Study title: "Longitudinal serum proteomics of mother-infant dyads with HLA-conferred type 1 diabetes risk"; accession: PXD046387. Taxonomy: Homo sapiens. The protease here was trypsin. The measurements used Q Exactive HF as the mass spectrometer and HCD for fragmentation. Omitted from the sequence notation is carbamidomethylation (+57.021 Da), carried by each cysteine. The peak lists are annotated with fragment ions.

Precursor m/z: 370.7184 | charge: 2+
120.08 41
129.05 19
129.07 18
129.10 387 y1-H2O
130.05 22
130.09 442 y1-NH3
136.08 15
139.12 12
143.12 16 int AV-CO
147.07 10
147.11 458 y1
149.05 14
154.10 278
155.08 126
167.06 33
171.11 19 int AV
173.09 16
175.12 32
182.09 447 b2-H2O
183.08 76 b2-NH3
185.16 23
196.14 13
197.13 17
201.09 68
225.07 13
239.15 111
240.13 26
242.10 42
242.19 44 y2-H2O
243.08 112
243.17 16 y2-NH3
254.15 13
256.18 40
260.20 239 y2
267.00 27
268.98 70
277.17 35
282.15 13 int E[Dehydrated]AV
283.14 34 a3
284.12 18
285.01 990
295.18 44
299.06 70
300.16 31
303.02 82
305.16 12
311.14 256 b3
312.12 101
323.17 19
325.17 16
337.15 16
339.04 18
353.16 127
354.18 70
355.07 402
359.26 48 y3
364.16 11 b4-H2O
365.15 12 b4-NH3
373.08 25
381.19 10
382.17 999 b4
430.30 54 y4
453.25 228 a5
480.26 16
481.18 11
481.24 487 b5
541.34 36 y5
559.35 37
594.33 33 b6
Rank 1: QAE[Dehydrated]AVLK 80%
Precursor neutral mass: 739.422 Da